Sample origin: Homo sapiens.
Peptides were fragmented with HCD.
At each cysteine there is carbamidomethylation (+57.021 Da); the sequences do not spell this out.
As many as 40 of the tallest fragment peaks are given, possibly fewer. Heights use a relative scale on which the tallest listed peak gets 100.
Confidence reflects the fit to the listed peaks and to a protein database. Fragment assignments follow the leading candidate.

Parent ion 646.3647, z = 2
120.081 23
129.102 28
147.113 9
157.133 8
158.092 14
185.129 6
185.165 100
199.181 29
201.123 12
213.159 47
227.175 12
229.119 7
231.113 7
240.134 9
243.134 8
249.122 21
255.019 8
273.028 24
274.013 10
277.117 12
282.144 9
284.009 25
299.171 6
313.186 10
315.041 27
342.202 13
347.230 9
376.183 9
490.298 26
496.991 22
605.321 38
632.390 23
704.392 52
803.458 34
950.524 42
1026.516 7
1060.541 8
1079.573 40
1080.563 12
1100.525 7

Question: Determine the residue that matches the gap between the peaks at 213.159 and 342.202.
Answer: The spacing comes out at 129.043. That corresponds to glutamate (E), residue mass 129.043.

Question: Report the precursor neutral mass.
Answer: Taking the proton mass 1.00728 off the m/z and then multiplying by 2 gives 1290.715 Da.

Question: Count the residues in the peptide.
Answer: Its length is 11 residues.

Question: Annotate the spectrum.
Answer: 147.113 y1+, 490.298 y4+, 605.321 y5+, 704.392 y6+, 803.458 y7+, 950.524 y8+, 1079.573 y9+, 213.159 b2+, 342.202 b3+, 129.102 y1-H2O+, 185.165 a2+, 201.123 VE-CO internal, 229.119 VE internal, 249.122 EF-CO internal, 277.117 EF internal, 376.183 VEF internal, 120.081 F immonium

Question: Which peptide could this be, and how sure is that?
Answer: LVEFVVDSQKK (near certain, 99%)